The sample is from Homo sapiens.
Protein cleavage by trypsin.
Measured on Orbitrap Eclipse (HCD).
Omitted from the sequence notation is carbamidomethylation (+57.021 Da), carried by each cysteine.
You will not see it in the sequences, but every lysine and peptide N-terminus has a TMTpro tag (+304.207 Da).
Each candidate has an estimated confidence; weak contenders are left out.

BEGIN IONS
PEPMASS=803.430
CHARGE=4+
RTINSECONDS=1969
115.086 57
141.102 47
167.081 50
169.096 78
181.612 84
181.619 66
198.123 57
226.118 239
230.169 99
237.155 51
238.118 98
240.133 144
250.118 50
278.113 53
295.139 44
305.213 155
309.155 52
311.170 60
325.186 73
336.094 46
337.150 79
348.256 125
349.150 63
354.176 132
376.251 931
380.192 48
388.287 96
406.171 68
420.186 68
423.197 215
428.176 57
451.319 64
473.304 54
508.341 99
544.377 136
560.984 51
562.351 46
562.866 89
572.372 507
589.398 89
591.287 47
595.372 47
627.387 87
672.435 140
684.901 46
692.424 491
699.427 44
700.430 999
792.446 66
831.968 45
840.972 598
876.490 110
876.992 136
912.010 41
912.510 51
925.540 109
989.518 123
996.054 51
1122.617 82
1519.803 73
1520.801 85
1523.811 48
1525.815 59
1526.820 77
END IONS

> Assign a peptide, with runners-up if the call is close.
APVQPQQS(ph)PAAAPGGTDEKPSGK
Certainty: 0.99
Competing matches: n/a

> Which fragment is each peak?
int PA-CO 141.10, int PA 169.10, int QP-CO 198.12, int QP 226.12, int PAA 240.13, intact tag 305.21, int PAAA 311.17, int PVQ 325.19, int S(ph)PA 336.09, a1 348.26, int QPQ 354.18, b1 376.25, int PGGTD 428.18, y1 451.32, b2 473.30, y2 508.34, a3 544.38, y11+++ 560.98, int EK 562.35, y5++ 562.87, b3 572.37, y3 595.37, y6++ 627.39, a4 672.44, y7++ 684.90, y4 692.42, b4 700.43, y10++ 792.45, y11-H2O++ 831.97, y11++ 840.97, y12++ 876.49, y12++ isotope 876.99, y13++ 912.01, y13++ isotope 912.51, b6 925.54, y15++ 996.05, b8-H3PO4 1122.62